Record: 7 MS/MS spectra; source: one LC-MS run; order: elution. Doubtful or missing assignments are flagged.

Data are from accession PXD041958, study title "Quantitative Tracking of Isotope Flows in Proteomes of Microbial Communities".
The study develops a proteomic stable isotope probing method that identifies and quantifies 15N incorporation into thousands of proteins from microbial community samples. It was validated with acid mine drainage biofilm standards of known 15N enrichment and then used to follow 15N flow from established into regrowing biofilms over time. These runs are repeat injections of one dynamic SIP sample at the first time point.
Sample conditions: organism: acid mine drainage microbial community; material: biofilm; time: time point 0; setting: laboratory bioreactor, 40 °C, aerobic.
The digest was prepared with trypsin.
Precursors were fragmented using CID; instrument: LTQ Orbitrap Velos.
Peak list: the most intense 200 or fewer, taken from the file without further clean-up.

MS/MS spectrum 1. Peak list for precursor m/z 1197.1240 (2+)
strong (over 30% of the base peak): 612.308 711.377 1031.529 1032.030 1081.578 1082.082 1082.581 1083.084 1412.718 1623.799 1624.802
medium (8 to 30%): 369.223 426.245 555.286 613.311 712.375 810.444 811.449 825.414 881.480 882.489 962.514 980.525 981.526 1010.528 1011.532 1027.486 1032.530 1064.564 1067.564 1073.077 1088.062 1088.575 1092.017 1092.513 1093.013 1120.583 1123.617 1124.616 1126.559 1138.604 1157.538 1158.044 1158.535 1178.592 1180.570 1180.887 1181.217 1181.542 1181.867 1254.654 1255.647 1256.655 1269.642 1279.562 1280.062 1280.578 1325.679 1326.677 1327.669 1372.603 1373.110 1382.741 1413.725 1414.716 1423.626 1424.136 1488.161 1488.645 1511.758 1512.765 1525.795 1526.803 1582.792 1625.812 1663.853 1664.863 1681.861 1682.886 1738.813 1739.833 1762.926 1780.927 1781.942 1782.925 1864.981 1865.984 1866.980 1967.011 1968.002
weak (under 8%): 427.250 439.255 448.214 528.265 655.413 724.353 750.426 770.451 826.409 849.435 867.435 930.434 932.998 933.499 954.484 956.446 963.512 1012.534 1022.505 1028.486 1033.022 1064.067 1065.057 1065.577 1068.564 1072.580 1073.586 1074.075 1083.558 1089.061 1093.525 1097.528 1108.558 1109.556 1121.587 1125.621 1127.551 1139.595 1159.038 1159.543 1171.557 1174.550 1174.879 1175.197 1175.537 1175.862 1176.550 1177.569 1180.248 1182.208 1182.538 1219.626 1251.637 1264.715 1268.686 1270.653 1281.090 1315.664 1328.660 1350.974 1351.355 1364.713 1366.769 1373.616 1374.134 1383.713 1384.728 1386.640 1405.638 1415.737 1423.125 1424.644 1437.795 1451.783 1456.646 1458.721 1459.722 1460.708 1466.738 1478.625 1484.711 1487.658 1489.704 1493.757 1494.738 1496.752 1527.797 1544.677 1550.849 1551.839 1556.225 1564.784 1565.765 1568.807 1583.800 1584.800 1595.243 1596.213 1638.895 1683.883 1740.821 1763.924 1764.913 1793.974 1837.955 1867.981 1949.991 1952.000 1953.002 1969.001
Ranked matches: {"AFLPLLN[Deamidated]PQ[Deamidated]ASIVAMTYLGSER": "very strong"}
Peaks accounted for: 1032.030: y19++ M+1; 1031.529: y19++; 1623.799: y15+; 1624.802: y15+ M+1; 1032.530: y19++ M+2; 1027.486: y9+; 1326.677: y12+; 1625.812: y15+ M+2; 1738.813: y16+; 1126.559: y10+; 1067.564: b10+; 825.414: y7+; 1088.062: y20++; 655.413: b6+; 1028.486: y9+ M+1; 770.451: b7+; 1551.839: b15-NH3+; 724.353: y6+; 1550.849: b15-H2O+; 1108.558: y10-H2O+; 956.446: y8+; 1366.769: b13+; 1568.807: b15+; 1068.564: b10+ M+1; 448.214: y4+; 1022.505: y19-H2O++; 1437.795: b14+; 1109.556: y10-H2O+ M+1
Further peaks fit a co-eluting peptide: TEPLSPELLSAMLEAVVGEGPPR [z=2] - 369.223: y3+; 426.245: y4+; 528.265: b5+; 555.286: y5+; 612.308: y6+; 711.377: y7+; 810.444: y8+; 881.480: y9+; 980.525: b9+; 1010.528: y10+; 1138.604: b11+; 1254.654: y12+; 1269.642: b12+; 1325.679: y13+; 1412.718: y14+; 1511.758: b14+; 1525.795: y15+; 1582.792: b15+; 1681.861: b16+; 1780.927: b17+; 1837.955: b18+; 1864.981: y18+; 1952.000: y19+; 1967.011: b19+

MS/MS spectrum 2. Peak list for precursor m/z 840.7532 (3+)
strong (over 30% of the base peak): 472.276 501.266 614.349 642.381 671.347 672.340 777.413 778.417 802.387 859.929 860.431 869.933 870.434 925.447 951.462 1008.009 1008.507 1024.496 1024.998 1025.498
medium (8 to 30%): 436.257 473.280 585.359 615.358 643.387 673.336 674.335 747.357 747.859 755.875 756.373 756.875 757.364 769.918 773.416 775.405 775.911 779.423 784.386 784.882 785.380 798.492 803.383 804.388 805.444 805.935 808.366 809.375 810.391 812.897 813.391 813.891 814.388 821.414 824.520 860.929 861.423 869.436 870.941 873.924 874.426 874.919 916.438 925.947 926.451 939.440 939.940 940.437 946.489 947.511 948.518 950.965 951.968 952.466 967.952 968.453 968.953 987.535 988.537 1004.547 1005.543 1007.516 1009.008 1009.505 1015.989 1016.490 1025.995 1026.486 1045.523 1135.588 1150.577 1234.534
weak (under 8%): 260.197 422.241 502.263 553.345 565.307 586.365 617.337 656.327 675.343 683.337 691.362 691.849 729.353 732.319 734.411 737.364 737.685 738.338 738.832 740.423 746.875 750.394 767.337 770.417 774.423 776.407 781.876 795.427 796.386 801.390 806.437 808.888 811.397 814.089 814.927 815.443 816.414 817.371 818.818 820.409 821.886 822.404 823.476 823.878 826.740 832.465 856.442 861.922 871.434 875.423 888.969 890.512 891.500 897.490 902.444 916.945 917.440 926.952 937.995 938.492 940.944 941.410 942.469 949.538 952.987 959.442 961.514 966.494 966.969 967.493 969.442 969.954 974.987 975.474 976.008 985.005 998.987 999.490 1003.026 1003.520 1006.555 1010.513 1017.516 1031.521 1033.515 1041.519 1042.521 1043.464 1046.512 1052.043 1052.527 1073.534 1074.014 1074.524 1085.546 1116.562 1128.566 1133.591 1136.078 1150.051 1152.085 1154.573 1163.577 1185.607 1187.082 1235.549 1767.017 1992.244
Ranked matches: {"ADTDLATNMAMVGAISAIMGIPDLK isolated at M+1": "weak", "TTDVTGVVTLSEGVEMVMPGDNIR": "very weak"}
Peaks accounted for (first sequence): 472.276: y4+; 642.381: y6+; 773.416: y7+; 473.280: y4+ M+1; 643.387: y6+ M+1; 585.359: y5+; 1234.534: b12+; 774.423: y7+ M+1; 586.365: y5+ M+1; 1116.562: y22++; 260.197: y2+

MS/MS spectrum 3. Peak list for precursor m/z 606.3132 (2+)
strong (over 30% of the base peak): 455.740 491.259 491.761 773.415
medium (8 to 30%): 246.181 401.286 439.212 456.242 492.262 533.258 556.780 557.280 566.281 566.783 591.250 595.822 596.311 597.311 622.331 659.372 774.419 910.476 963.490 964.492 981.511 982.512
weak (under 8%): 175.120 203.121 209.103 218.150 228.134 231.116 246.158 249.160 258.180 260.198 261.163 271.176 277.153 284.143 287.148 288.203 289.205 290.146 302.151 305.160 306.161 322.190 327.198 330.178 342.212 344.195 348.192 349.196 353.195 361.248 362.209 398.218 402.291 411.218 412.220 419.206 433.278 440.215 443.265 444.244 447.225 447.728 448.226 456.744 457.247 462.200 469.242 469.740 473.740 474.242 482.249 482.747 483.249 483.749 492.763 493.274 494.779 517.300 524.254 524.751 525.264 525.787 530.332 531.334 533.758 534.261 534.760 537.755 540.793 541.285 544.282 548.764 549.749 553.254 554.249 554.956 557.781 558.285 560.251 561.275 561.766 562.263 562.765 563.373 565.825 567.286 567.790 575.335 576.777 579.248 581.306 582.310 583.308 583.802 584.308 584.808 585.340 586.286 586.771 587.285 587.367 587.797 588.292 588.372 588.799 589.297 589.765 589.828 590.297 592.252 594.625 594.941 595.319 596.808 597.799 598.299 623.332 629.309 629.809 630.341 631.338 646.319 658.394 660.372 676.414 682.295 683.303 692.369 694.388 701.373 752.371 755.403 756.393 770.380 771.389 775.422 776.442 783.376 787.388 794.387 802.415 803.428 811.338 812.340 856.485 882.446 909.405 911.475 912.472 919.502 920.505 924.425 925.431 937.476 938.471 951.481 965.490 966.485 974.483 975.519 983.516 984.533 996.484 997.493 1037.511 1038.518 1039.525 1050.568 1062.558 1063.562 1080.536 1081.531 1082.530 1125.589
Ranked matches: {"VMAHNQ[Deamidated]Q[Deamidated]LLR": "very strong"}
Peaks accounted for: 491.259: y8++; 455.740: y7++; 491.761: y8++ M+1; 773.415: y6+; 981.511: y8+; 456.242: y7++ M+1; 556.780: y9++; 982.512: y8+ M+1; 492.262: y8++ M+2; 557.280: y9++ M+1; 774.419: y6+ M+1; 910.476: y7+; 439.212: b4+; 401.286: y3+; 659.372: y5+; 597.799: prec-NH3++; 557.781: y9++ M+2; 911.475: y7+ M+1; 530.332: y4+; 1037.511: b9+; 482.747: y8-NH3++; 411.218: a4+; 811.338: b7+; 456.744: y7++ M+2; 203.121: a2+; 682.295: b6+; 553.254: b5+; 775.422: y6+ M+2; 288.203: y2+; 983.516: y8+ M+2; 1038.518: b9+ M+1; 492.763: y8++ M+3; 924.425: b8+; 660.372: y5+ M+1; 231.116: b2+; 812.340: b7+ M+1; 440.215: b4+ M+1; 483.249: y8-NH3++ M+1; 209.103: int. AH; 925.431: b8+ M+1; 412.220: a4+ M+1; 683.303: b6+ M+1; 457.247: y7++ M+3; 558.285: y9++ M+3; 531.334: y4+ M+1; 402.291: y3+ M+1; 175.120: y1+; 912.472: y7+ M+2; 1039.525: b9+ M+2; 756.393: y6-NH3+; 598.299: prec-NH3++ M+1; 302.151: b3+; 447.728: y7-NH3++ M+1; 448.226: y7-NH3++ M+2; 447.225: y7-NH3++; 525.264: a5+; 289.205: y2+ M+1; 284.143: b3-H2O+; 271.176: y2-NH3+; 483.749: y8-NH3++ M+2

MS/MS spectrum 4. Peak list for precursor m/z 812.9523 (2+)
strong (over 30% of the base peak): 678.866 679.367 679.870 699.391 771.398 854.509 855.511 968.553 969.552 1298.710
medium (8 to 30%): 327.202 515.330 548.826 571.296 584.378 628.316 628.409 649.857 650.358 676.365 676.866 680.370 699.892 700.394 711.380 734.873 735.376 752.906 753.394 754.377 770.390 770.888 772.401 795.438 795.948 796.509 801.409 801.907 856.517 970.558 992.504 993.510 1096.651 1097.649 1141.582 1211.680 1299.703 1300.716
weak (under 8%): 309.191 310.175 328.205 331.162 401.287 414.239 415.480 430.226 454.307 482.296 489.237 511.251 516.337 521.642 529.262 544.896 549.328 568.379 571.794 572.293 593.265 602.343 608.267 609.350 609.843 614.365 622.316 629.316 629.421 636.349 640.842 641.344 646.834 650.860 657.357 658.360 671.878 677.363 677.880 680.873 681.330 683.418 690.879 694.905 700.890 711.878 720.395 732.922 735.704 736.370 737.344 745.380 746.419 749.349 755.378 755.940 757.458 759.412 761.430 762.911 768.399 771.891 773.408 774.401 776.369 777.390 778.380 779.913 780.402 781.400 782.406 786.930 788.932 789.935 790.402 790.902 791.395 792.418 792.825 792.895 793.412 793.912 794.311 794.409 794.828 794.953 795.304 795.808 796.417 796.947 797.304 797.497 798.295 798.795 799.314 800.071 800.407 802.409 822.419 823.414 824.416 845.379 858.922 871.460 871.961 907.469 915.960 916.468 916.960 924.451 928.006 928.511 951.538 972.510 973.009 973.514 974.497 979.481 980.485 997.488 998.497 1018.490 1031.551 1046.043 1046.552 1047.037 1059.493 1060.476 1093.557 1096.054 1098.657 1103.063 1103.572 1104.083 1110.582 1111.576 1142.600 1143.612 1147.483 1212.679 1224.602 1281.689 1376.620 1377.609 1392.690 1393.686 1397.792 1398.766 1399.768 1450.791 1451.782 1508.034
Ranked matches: {"NLVSN[Deamidated]KNPEINIIR": "very strong"}
Peaks accounted for: 854.509: y7+; 968.553: y8+; 771.398: b7+; 855.511: y7+ M+1; 969.552: y8+ M+1; 1298.710: y11+; 699.391: y12++; 1299.703: y11+ M+1; 1096.651: y9+; 699.892: y12++ M+1; 327.202: b3+; 649.857: y11++; 754.377: b7-NH3+; 515.330: y4+; 772.401: b7+ M+1; 753.394: b7-H2O+; 1097.649: y9+ M+1; 628.409: y5+; 650.358: y11++ M+1; 970.558: y8+ M+2; 700.394: y12++ M+2; 548.826: y9++; 856.517: y7+ M+2; 1211.680: y10+; 1300.716: y11+ M+2; 657.357: b6+; 755.378: b7-NH3+ M+1; 549.328: y9++ M+1; 529.262: b5+; 1397.792: y12+; 1212.679: y10+ M+1; 1098.657: y9+ M+2; 1451.782: b13+ M+1; 1110.582: b10+; 997.488: b9+; 773.408: b7+ M+2; 650.860: y11++ M+2; 658.360: b6+ M+1; 516.337: y4+ M+1; 1281.689: y11-NH3+; 755.940: y13++; 757.458: y6+; 414.239: b4+; 641.344: y11-NH3++; 511.251: b5-H2O+; 1450.791: b13+; 1111.576: b10+ M+1; 401.287: y3+; 951.538: y8-NH3+; 998.497: b9+ M+1; 979.481: b9-H2O+; 690.879: y12-NH3++; 331.162: int. SN[Deamidated]K; 700.890: y12++ M+3; 1093.557: b10-NH3+; 328.205: b3+ M+1; 980.485: b9-H2O+ M+1; 310.175: b3-NH3+; 309.191: b3-H2O+

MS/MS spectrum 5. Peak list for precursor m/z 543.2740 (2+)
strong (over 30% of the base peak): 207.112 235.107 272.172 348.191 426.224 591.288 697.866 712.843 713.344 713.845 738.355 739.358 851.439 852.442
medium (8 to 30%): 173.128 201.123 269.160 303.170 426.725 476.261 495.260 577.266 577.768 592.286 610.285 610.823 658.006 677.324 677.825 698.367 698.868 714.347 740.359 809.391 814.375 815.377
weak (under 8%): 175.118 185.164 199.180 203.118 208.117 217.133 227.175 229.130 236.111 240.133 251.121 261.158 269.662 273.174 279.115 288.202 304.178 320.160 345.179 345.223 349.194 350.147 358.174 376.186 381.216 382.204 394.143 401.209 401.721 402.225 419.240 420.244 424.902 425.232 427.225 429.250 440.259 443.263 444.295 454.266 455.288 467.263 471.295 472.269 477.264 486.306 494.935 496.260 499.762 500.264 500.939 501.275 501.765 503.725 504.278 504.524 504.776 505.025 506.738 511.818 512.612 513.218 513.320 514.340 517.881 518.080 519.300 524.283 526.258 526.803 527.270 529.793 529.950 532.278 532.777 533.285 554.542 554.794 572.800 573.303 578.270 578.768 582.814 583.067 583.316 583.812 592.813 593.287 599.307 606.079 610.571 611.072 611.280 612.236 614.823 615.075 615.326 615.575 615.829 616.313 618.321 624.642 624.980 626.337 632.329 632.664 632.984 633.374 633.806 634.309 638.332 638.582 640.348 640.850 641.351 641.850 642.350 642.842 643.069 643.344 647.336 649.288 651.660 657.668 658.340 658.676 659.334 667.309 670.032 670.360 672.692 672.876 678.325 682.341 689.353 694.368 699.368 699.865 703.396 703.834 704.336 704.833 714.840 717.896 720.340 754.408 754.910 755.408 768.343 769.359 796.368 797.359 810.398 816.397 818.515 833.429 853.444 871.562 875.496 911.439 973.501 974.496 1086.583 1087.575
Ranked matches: {"SFIFDGFPR": "very strong"}
Peaks accounted for: 738.355: y6+; 851.439: y7+; 207.112: a2+; 348.191: b3+; 739.358: y6+ M+1; 272.172: y2+; 852.442: y7+ M+1; 235.107: b2+; 426.224: y7++; 591.288: y5+; 476.261: y4+; 814.375: b7+; 495.260: b4+; 426.725: y7++ M+1; 610.285: b5+; 815.377: b7+ M+1; 740.359: y6+ M+2; 592.286: y5+ M+1; 419.240: y3+; 853.444: y7+ M+2; 349.194: b3+ M+1; 477.264: y4+ M+1; 796.368: b7-H2O+; 208.117: a2+ M+1; 667.309: b6+; 427.225: y7++ M+2; 236.111: b2+ M+1; 496.260: b4+ M+1; 467.263: a4+; 175.118: y1+; 593.287: y5+ M+2; 273.174: y2+ M+1; 376.186: int. IFD; 420.244: y3+ M+1; 833.429: y7-H2O+; 500.264: y8++ M+1; 720.340: y6-H2O+; 499.762: y8++; 261.158: int. FI

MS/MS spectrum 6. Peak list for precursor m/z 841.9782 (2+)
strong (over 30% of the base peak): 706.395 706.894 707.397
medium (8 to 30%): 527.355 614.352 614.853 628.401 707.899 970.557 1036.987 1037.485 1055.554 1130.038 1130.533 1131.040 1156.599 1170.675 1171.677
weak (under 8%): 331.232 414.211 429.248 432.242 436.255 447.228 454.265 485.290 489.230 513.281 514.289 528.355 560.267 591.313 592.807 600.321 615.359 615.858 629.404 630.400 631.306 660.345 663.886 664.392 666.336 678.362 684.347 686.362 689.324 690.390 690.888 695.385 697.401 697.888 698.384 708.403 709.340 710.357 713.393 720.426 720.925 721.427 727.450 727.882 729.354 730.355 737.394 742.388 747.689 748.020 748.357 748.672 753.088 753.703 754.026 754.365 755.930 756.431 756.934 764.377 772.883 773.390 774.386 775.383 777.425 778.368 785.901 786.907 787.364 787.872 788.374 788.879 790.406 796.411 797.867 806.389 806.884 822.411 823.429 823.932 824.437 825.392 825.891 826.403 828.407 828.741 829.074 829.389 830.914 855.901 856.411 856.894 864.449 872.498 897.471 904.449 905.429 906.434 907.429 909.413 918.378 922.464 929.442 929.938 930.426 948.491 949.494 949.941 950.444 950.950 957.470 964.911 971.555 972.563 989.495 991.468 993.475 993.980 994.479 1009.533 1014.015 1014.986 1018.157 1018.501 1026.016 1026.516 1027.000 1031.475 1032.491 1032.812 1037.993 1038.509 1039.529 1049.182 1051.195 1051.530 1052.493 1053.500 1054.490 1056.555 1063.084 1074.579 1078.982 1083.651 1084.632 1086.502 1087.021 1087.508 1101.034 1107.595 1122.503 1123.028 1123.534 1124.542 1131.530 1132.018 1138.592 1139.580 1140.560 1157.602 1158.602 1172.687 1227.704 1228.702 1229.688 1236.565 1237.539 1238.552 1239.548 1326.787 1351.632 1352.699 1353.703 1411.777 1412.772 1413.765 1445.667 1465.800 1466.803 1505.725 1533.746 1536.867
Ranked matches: {"GWLGVSIQ[Deamidated]NVTPVIAK": "strong", "GWLGVSIQN[Deamidated]VTPVIAK": "very weak"}
Peaks accounted for (first sequence): 527.355: y5+; 628.401: y6+; 1170.675: y11+; 1156.599: b11+; 970.557: y9+; 1171.677: y11+ M+1; 1055.554: b10+; 513.281: b5+; 1157.602: b11+ M+1; 629.404: y6+ M+1; 528.355: y5+ M+1; 971.555: y9+ M+1; 1056.555: b10+ M+1; 1465.800: b14+; 720.426: y14++; 485.290: a5+; 695.385: b7-H2O+; 713.393: b7+; 1139.580: b11-NH3+; 720.925: y14++ M+1; 1466.803: b14+ M+1; 824.437: b8-H2O+; 972.563: y9+ M+2; 1083.651: y10+; 1138.592: b11-H2O+; 721.427: y14++ M+2; 1172.687: y11+ M+2; 600.321: b6+; 664.392: y13++ M+1; 663.886: y13++; 1158.602: b11+ M+2; 514.289: b5+ M+1; 331.232: y3+; 414.211: b4+

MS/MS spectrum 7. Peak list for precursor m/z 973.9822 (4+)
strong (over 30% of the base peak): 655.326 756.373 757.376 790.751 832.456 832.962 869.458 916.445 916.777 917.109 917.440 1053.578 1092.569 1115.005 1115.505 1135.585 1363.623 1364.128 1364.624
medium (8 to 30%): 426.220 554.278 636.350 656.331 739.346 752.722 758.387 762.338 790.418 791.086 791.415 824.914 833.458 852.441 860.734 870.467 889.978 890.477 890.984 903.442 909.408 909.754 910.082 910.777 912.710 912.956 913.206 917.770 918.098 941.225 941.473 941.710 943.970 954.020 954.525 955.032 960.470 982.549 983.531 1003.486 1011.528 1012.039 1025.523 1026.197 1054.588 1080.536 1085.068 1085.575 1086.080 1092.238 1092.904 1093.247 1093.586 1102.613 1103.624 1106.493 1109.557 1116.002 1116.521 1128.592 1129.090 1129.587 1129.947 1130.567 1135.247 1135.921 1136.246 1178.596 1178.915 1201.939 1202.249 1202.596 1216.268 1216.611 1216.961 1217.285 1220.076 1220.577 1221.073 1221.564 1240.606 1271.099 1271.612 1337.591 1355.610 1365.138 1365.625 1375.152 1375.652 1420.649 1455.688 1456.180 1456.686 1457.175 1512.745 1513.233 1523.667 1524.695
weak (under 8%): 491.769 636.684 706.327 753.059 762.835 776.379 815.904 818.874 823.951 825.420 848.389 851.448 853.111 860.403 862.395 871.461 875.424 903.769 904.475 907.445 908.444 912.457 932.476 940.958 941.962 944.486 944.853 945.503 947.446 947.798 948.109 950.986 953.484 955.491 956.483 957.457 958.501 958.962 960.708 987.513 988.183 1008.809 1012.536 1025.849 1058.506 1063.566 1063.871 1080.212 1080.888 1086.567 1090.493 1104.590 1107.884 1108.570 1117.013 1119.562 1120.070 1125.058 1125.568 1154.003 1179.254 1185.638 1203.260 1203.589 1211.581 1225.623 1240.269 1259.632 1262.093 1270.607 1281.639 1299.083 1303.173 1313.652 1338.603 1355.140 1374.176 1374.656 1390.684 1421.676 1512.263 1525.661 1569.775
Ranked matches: {"MNNEESLDKYLADLSFDKDPLTGEIALLTTQHNR isolated at M+1": "very strong"}
Peaks accounted for: 756.373: y6+; 869.458: y7+; 1364.128: b24++ M+1; 832.456: y15++; 655.326: y5+; 1364.624: b24++ M+2; 832.962: y15++ M+1; 790.751: y21+++ M+1; 1115.505: b19++ M+1; 757.376: y6+ M+1; 1363.623: b24++; 1053.578: y9+; 1092.569: y29+++ M+1; 1135.585: y30+++ M+1; 1115.005: b19++; 790.418: y21+++; 870.467: y7+ M+1; 1129.587: y20++ M+2; 791.086: y21+++ M+2; 1116.002: b19++ M+2; 1220.577: b21++ M+1; 890.477: y16++ M+1; 1092.904: y29+++ M+2; 1456.180: b26++ M+1; 954.525: y17++ M+1; 1455.688: b26++; 1128.592: y20++; 1456.686: b26++ M+2; 1129.090: y20++ M+1; 833.458: y15++ M+2; 1054.588: y9+ M+1; 1135.921: y30+++ M+2; 1216.611: y32+++ M+1; 1220.076: b21++; 426.220: y3+; 889.978: y16++; 954.020: y17++; 1092.238: y29+++; 554.278: y4+; 1136.246: y30+++ M+3; 1523.667: b13+; 913.206: y32++++ M+3; 1135.247: y30+++; 1457.175: b26++ M+3; 912.956: y32++++ M+2; 852.441: y23+++; 1085.575: y19++ M+1; 1011.528: y18++; 1221.073: b21++ M+2; 912.710: y32++++ M+1; 1271.099: b22++ M+1; 1085.068: y19++; 656.331: y5+ M+1; 636.350: y17+++; 791.415: y21+++ M+3; 1086.080: y19++ M+2; 762.338: b13++; 909.408: b24+++; 890.984: y16++ M+2; 955.032: y17++ M+2; 1093.247: y29+++ M+3; 982.549: y8+; 1201.939: b32+++; 1216.268: y32+++; 752.722: y20+++; 1106.493: b19-NH3++; 1271.612: b22++ M+2; 739.346: y6-NH3+; 1025.523: y27+++; 1337.591: b11+; 1025.849: y27+++ M+1; 1299.083: b23++; 818.874: b14++; 862.395: b15++; 944.486: y25+++; 1262.093: b22-NH3++; 1270.607: b22++; 762.835: b13++ M+1; 491.769: y8++; 753.059: y20+++ M+1; 1119.562: y20-H2O++; 945.503: y17-NH3++; 851.448: y7-H2O+; 912.457: y32++++; 1338.603: b11+ M+1; 823.951: y15-NH3++; 1120.070: y20-H2O++ M+1; 636.684: y17+++ M+1